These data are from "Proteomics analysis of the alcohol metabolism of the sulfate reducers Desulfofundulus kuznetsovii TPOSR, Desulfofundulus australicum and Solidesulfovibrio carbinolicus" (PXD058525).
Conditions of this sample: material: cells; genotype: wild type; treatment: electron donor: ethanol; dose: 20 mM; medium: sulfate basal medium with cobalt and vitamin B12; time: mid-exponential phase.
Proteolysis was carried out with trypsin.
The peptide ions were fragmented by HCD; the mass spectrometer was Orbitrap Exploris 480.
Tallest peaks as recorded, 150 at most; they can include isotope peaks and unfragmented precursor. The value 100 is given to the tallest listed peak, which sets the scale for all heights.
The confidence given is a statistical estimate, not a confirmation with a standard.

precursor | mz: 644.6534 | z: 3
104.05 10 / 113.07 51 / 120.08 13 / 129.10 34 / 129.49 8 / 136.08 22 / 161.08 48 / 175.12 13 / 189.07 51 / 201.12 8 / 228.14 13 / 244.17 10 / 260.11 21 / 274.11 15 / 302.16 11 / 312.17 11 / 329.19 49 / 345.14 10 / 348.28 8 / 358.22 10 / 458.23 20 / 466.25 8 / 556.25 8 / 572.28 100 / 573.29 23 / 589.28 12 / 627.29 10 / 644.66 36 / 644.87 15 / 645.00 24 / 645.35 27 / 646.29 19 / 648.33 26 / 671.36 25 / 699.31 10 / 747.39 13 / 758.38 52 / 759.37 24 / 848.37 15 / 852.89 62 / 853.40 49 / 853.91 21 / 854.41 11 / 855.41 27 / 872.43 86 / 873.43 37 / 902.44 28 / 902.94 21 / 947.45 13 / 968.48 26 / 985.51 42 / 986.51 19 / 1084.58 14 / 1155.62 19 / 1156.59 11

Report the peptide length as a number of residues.
A total of 19 residues.

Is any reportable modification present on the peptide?
No reportable modification.

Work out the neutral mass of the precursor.
Using (m/z − 1.00728) × 3, the mass is 1930.938 Da.

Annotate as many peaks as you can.
104.05 Imm-M, 161.08 a2, 175.12 y1, 189.07 b2, 228.14 internal-LN, 260.11 b3, 274.11 internal-SAD, 302.16 internal-MAV, 312.17 y3-NH3, 329.19 y3, 345.14 internal-ASAD, 458.23 y4, 572.28 y5, 573.29 y5 13C, 644.66 precursor+++, 646.29 b7, 671.36 y6, 758.38 y7, 848.37 b9, 855.41 y8-NH3, 872.43 y8, 873.43 y8 13C, 947.45 b10, 968.48 y9-NH3, 985.51 y9, 986.51 y9 13C, 1084.58 y10, 1155.62 y11

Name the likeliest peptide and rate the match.
- GMASADIMAVLNSVNEPGR | 0.99